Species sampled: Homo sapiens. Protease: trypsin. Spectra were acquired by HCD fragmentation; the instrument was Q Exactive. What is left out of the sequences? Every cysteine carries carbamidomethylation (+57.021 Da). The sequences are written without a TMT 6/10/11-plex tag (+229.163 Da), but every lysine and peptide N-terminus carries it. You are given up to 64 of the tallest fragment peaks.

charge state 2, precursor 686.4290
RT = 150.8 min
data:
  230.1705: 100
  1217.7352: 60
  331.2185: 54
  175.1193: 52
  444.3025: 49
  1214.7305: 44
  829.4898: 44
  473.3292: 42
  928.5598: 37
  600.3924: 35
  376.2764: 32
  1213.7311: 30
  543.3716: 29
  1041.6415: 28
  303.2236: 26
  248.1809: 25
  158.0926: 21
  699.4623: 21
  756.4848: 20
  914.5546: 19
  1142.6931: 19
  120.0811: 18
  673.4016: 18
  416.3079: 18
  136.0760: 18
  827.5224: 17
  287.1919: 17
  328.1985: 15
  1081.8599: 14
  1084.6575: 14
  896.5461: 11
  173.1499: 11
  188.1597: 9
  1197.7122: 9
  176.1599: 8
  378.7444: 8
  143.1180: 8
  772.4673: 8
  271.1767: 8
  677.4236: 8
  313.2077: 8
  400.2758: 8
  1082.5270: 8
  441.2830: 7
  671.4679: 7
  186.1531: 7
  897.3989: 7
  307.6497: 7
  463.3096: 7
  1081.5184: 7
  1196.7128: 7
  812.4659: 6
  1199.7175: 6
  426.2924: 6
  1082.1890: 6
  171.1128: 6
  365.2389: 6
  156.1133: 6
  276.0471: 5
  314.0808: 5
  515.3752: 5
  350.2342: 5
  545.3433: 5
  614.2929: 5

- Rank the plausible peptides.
  TLVGVGASLGLR
Assignment confidence: high

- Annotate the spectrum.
  175.1193 y1; 545.3433 y5; 673.4016 y7; 772.4673 y8; 829.4898 y9; 928.5598 y10; 1041.6415 y11; 331.2185 b1; 444.3025 b2; 543.3716 b3; 600.3924 b4; 699.4623 b5; 756.4848 b6; 827.5224 b7; 914.5546 b8; 1084.6575 b10; 158.0926 y1-NH3; 271.1767 y2-NH3; 328.1985 y3-NH3; 441.2830 y4-NH3; 812.4659 y9-NH3; 426.2924 b2-H2O; 896.5461 b8-H2O; 303.2236 a1; 416.3079 a2; 515.3752 a3; 671.4679 a5; 677.4236 precursor-H2O++; 143.1180 internal LG-CO; 171.1128 internal LG; 230.1705 intact tag